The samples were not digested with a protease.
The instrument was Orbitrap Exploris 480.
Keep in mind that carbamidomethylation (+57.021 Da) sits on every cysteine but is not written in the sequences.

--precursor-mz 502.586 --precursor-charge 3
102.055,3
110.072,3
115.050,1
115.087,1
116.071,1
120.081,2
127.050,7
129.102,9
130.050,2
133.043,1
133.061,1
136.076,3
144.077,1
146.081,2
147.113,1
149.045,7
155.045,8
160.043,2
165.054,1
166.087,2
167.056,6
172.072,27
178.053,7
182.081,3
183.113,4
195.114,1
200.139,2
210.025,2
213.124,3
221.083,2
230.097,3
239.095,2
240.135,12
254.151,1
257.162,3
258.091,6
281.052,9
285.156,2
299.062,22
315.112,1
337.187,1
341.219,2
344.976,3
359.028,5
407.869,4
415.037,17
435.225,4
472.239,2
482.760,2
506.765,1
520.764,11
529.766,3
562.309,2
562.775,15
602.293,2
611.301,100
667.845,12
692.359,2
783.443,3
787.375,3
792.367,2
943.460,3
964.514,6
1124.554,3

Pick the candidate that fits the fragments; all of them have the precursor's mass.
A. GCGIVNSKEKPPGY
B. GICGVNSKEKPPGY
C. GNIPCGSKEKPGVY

The answer is C.

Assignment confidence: 0.99
Annotation:
ion	m/z
imm(E)	102.055
imm(C(cam))	133.043
imm(Y)	136.076
a2	144.077
b2-17	155.045
b2	172.072
y1	182.081
internal PC-28	230.097
internal PGV	254.151
a3	257.162
internal PC	258.091
b3	285.156
internal PCG	315.112
y11^3	407.869
y4	435.225
y9^2	482.760
y10^2	562.775
y11-18^2	602.293
y11^2	611.301
y12^2	667.845
y6	692.359
y9	964.514
y10	1124.554